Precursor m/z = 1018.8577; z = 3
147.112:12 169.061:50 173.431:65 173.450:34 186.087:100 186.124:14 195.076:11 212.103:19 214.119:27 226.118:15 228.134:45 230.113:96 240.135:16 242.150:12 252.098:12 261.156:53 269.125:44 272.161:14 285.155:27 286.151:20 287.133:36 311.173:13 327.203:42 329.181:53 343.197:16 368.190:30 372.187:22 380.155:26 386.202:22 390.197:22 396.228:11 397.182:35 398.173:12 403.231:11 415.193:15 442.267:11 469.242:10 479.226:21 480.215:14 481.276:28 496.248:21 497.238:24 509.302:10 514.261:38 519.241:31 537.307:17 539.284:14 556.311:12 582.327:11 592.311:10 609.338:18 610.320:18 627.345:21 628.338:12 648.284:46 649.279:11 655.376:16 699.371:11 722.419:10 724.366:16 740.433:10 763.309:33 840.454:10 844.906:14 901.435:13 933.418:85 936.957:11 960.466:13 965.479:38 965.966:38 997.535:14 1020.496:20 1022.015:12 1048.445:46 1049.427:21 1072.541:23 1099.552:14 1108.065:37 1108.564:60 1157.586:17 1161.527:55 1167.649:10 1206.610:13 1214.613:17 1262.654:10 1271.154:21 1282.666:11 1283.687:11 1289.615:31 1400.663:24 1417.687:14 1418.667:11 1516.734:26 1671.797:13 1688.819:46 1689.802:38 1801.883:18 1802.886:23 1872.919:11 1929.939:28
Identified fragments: y1 +K (147.112), y2 +N (261.156), y3 +E (390.197), y4 +E (519.241), y5 +E (648.284), y6 +D (763.309), y8 +GL (933.418), y9 +D (1048.445), y10 +L (1161.527), y11 +K (1289.615), y12 +Q (1417.687), y13 +V (1516.734), y15 +GD (1688.819), y15++ (844.906), y16 +L (1801.883), y16++ (901.435), y17 +A (1872.919), y17++ (936.957), y18 +G (1929.939), y18++ (965.479), y19++ +L (1022.015), y20++ +T (1072.541), y21++ +A (1108.065), y22++ +V (1157.586), y23++ +N (1214.613), y24++ +L (1271.154), b2 +GQ (186.087), b3 +T (287.133), b4 +Q (415.193), b5 +V (514.261), b6 +L (627.345), b8 +NV (840.454), y3-H2O (372.187), y12-NH3 (1400.663), y21-NH3++ (1099.552), y24-NH3++ (1262.654), b2-NH3 (169.061), b3-H2O (269.125), b4-H2O (397.182), b4-NH3 (398.173), b5-H2O (496.248), b5-NH3 (497.238), b6-H2O (609.338), b6-NH3 (610.320), b7-NH3 (724.366), int(NV-CO) (186.124), int(QT-H2O) (212.103), int(NV) (214.119), int(QV) (228.134), int(QT) (230.113), int(LGA) (242.150), int(VAT) (272.161), int(NVA) (285.155), int(TQV-H2O) (311.173), int(VLN) (327.203), int(TQV) (329.181), int(ATLG) (343.197), int(NVAT) (386.202), int(TQVL) (442.267), y21++ 13C (1108.564), y16 13C (1802.886)
Possible peptides:
1) GQTQVLNVATLGALGDVQKLDGLDEEENK, probability 0.99
PTMs: none | Molecular formula: C129H216N36O49 | Monoisotopic mass: 3053.5517 Da | Mass error: -0.1 ppm | Intensity explained: 72% | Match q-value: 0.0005 | Organism: Clostridioides difficile

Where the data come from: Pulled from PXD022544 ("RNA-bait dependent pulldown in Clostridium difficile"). The sample comes from Clostridioides difficile 630. Conditions of this sample: strain: 630; material: cell lysate; extract: RNA-bait pull-down eluate (streptavidin beads). Protease: trypsin. Instrument and fragmentation method: Orbitrap Fusion, HCD.